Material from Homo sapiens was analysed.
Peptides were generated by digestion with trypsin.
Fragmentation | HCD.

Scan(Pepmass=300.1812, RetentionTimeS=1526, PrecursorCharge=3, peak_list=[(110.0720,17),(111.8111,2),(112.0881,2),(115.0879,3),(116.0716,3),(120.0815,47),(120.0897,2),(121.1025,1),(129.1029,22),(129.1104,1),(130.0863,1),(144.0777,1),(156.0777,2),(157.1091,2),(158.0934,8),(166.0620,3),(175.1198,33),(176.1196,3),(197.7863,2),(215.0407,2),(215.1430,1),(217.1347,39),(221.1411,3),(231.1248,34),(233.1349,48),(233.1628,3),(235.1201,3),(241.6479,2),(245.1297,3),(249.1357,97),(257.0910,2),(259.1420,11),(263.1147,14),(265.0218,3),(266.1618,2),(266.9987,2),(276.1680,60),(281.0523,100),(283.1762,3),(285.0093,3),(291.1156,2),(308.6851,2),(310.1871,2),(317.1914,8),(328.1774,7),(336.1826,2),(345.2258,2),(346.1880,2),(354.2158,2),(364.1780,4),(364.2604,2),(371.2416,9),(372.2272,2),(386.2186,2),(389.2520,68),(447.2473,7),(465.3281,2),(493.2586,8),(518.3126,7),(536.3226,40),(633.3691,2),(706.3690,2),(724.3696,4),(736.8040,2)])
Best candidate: KHPFLTR
Probability correct: 0.99
PTMs: none; Elemental formula: C42H67N13O9; Error: +3.7 ppm; Cleavages seen: 5 of 6; Protein match: Glucose-induced degradation protein 4 homolog (GID4, Q8IVV7); Residues: 183-189; Measured neutral mass: 897.522 Da
Ions assigned:
110.0720,immonium H
112.0881,immonium R-17
120.0815,immonium F
157.1091,y_1-18
158.0934,y_1-17
175.1198,y_1
217.1347,internal PF-28
235.1201,internal HP
245.1297,internal PF
249.1357,b_2-17
259.1420,y_2-17
266.1618,b_2
276.1680,y_2
317.1914,y_5^2
346.1880,b_3-17
371.2416,y_3-18
372.2272,y_3-17
389.2520,y_3
493.2586,b_4-17
518.3126,y_4-18
536.3226,y_4
633.3691,y_5